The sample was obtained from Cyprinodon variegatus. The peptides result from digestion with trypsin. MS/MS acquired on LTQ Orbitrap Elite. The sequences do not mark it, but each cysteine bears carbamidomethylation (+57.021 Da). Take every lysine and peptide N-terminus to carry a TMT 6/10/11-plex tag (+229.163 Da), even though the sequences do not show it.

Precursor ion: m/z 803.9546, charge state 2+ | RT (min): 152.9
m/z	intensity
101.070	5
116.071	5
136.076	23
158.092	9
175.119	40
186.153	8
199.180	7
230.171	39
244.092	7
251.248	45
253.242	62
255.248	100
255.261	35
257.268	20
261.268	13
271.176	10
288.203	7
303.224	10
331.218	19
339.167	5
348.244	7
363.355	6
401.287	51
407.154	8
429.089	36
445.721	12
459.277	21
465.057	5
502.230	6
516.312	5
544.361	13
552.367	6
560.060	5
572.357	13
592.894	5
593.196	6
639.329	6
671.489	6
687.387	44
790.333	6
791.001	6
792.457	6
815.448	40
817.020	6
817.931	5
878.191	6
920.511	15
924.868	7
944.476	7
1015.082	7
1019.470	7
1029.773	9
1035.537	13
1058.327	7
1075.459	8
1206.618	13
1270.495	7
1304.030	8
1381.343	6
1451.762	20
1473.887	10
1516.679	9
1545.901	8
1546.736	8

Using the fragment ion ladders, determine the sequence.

Precursor record: m/z 803.9546 | charge 2+ | neutral mass 1605.895 Da.

Reading from the C-terminal end, the y series starts at water plus a proton (19.018):
y1 175.119: +156.101 = R
y2 288.203: +113.084 = L/I
y3 401.287: +113.084 = L/I
y4 516.312: +115.025 = D
y6 792.457: +276.145 = a gap consistent with L/I + Y
y7 920.511: +128.054 = Q
y8 1035.537: +115.026 = D
Spacing between the final y ion and MH+: 571.36 = a gap of unknown composition

We read the b series from the N-terminus, starting from a proton (1.007):
b1 331.218: +330.211 = T with the terminal +229.16
b2 459.277: +128.059 = Q
b3 572.357: +113.080 = L/I
b4 687.387: +115.030 = D
b5 815.448: +128.061 = Q
b ion 1206.618: +391.170 = a gap of unknown composition
End of the b ladder to MH+ - H2O: 382.27 = a gap of unknown composition

Sequence with mass gaps: TQLDQ[276.145]DLLR. Leu and Ile weigh the same, so both are written L.

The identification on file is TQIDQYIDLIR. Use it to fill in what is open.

- YI: calculated 276.147, observed 276.145
Its calculated mass is 1605.893 Da, and the precursor gives 1605.895.

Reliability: 0.99
Ion assignments: 175.119 (y1); 288.203 (y2); 401.287 (y3); 516.312 (y4); 792.457 (y6); 920.511 (y7); 1035.537 (y8); 331.218 (b1); 459.277 (b2); 572.357 (b3); 687.387 (b4); 815.448 (b5); 1206.618 (b8); 158.092 (y1-NH3); 271.176 (y2-NH3); 303.224 (a1); 544.361 (a3); 407.154 (int DQY); 101.070 (immonium Q); 136.076 (immonium Y); 230.171 (whole tag)